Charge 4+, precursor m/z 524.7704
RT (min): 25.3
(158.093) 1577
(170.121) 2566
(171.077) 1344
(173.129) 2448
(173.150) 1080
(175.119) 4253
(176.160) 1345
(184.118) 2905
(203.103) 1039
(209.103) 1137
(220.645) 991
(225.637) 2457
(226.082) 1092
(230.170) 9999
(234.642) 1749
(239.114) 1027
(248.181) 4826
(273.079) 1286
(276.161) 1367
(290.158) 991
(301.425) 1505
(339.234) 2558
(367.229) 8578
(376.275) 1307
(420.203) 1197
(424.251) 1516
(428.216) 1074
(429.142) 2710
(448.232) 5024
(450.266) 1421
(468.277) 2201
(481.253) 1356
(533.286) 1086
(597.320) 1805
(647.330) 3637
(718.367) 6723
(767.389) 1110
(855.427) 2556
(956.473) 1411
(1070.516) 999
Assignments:
175.119	y1 +R
420.203	y3 +NM
533.286	y4 +L
647.330	y5 +N
718.367	y6 +A
855.427	y7 +H
428.216	y7++
956.473	y8 +T
1070.516	y9 +N
367.229	b1 +(+229.16)-H
184.118	b1++
468.277	b2 +T
234.642	b2++
597.320	b3 +E
158.093	y1-NH3
450.266	b2-H2O
225.637	b2-H2O++
290.158	b3-H2O++
767.389	b5-H2O
339.234	a1
209.103	int. HA
239.114	int. TH
230.170	cleaved tag
Proposed sequence: (+229.16)-HTETSLQNTHANLNMR [confident, 99%]
Formula: C83[13C]4H143N28[15N]O29S
Precursor mass error: +4.4 ppm
Intensity explained: 66%
Backbone bonds with an ion: 11 of 15
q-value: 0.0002
Organism: Mus musculus
Observed mass: 2095.052 Da

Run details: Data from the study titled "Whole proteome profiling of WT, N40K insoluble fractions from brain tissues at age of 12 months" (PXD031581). The sample analysed here came from Mus musculus. Experimental condition: run type: fraction series; material: hippocampus; time: 12 months of age; extract: RIPA-insoluble fraction (8 M urea, 2% SDS); tmt mix: wild type and N40K transgenic; fraction: 33. Protease used: trypsin. Instrument used: Q Exactive HF. Fragmentation used: HCD.